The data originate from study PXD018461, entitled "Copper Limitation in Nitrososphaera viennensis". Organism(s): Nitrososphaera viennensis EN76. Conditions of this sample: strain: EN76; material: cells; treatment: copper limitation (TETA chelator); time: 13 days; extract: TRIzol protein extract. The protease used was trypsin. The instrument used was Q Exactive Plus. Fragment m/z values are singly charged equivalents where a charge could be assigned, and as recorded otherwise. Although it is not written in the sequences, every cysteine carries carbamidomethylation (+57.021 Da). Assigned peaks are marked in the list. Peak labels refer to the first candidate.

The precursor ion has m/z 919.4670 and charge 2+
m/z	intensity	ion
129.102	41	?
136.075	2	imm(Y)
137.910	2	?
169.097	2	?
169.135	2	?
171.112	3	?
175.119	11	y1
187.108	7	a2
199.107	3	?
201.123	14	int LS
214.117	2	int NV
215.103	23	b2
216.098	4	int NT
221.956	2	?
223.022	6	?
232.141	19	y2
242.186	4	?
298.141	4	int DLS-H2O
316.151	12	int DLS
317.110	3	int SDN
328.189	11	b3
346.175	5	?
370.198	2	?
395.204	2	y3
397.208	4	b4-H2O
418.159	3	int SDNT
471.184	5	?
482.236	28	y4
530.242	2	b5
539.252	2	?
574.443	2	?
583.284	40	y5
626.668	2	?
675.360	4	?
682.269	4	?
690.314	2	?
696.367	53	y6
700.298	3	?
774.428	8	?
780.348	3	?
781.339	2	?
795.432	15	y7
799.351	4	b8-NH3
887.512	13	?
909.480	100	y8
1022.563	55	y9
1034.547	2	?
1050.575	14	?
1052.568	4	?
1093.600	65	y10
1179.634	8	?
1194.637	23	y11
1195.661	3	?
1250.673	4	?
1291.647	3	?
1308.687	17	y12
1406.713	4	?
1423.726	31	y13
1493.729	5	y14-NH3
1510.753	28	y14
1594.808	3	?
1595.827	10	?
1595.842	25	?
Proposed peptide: VDLSDNTAINVLTSYGR
P(correct): 99%
Calculated monoisotopic mass: 1836.9218 Da; Error: -1.3 ppm; Bonds covered: 15 of 16; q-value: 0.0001; From protein: Putative PQQ dependent glucose 1-dehydrogenase (NVIE_023630, A0A060HMB7); Location: 321-337; Neutral mass: 1836.919 Da